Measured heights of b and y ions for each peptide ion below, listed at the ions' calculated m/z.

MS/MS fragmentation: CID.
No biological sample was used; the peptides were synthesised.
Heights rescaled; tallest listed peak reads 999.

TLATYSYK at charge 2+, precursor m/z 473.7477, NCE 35
(732.356 999) (y6+); (215.139 280) (b2+); (661.319 100) (y5+); (286.176 40) (b3+); (560.271 30) (y4+)
(387.224 20) (b4+); (397.208 10) (y3+)

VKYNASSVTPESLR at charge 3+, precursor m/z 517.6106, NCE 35
(601.330 999) (y5+); (301.169 629) (y5++); (475.751 559) (b9++); (351.693 260) (y6++); (702.378 260) (y6+)
(504.278 220) (y4+); (950.494 220) (b9+); (849.446 140) (b8+); (488.259 120) (y9++); (425.227 100) (b8++)
(375.235 70) (y3+); (663.346 50) (b6+); (750.378 50) (b7+); (444.743 40) (y8++); (175.119 30) (y1+)
(228.171 30) (b2+); (401.227 30) (y7++); (576.314 30) (b5+); (588.798 30) (b11++); (662.331 30) (y12++)
(632.314 20) (b12++); (801.446 20) (y7+); (888.479 20) (y8+); (288.203 10) (y2+); (332.177 10) (b6++)
(580.799 10) (y11++); (688.856 10) (b13++)

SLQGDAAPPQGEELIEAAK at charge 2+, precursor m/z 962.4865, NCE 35
(1281.668 999) (y12+); (643.305 150) (b7+); (1352.706 100) (y13+); (641.338 50) (y12++); (862.429 30) (y17++)
(1423.743 30) (y14+); (572.267 20) (b6+); (644.398 20) (y6+); (1184.616 20) (y11+); (1506.743 20) (b15+)
(418.230 10) (y4+); (501.230 10) (b5+); (1595.791 10) (y16+)

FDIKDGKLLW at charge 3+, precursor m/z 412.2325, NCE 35
(486.797 999) (y8++); (544.311 899) (y9++); (515.800 320) (b9++); (263.103 250) (b2+); (205.097 200) (y1+)
(402.716 80) (b7++); (376.187 70) (b3+); (731.409 60) (y6+); (366.208 50) (y6++); (430.255 50) (y7++)
(431.265 40) (y3+); (616.382 40) (y5+); (310.158 30) (b5++); (318.181 30) (y2+); (459.258 30) (b8++)
(619.309 30) (b5+); (252.644 20) (b4++); (504.282 20) (b4+); (308.694 10) (y5++)

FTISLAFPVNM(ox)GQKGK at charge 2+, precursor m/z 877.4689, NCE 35
(974.509 999) (y9+); (1121.577 516) (y10+); (1192.614 354) (y11+); (696.869 129) (y13++); (778.388 113) (y7+)
(753.411 81) (y14++); (976.550 64) (b9+); (633.361 48) (b6+); (653.353 48) (y12++); (664.345 48) (y6+)
(780.429 48) (b7+); (803.935 48) (y15++); (1305.698 48) (y12+); (1392.730 48) (y13+); (449.239 32) (b4+)
(517.309 32) (y5+); (561.292 32) (y10++); (562.324 32) (b5+); (487.758 16) (y9++); (596.811 16) (y11++)
(1550.804 16) (b14+)

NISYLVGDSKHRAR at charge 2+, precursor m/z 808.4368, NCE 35
(754.443 999) (y6+); (721.381 150) (b13++); (862.430 120) (b8+); (694.873 110) (y12++); (685.862 100) (b12++)
(751.415 100) (y13++); (1441.755 100) (b13+); (591.314 80) (b5+); (690.382 80) (b6+); (463.749 50) (y8++)
(539.316 50) (y4+); (651.357 40) (y11++); (926.492 40) (y8+); (1025.560 40) (y9+); (402.257 30) (y3+)
(478.230 30) (b4+); (667.411 30) (y5+); (747.404 30) (b7+); (435.239 20) (y7++); (513.284 20) (y9++)
(869.470 20) (y7+); (1388.739 20) (y12+); (315.166 10) (b3+); (949.463 10) (b9+); (1370.718 10) (b12+)

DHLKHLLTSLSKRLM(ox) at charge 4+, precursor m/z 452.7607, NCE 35
(438.924 999) (y11+++); (476.268 425) (y8++); (519.317 351) (y13+++); (532.810 351) (y9++); (589.352 308) (y10++)
(657.882 202) (y11++); (253.093 191) (b2+); (372.711 138) (b6++); (366.177 128) (b3+); (523.293 117) (b9++)
(393.237 96) (y10+++); (435.238 96) (y3+); (650.365 96) (y5+); (429.253 85) (b7++); (494.272 85) (b4+)
(425.744 64) (y7++); (481.622 64) (y12+++); (548.330 64) (b14+++); (563.333 64) (y4+); (325.686 53) (y5++)
(386.893 53) (b10+++); (415.903 53) (b11+++); (316.169 42) (b5++); (382.228 32) (y6++); (565.003 32) (y14+++)
(166.053 21) (y1+); (279.137 21) (y2+); (282.170 21) (y4++); (355.543 21) (y9+++); (510.635 21) (b13+++)
(579.835 21) (b10++); (284.165 11) (y7+++); (349.198 11) (b9+++); (631.331 11) (b5+)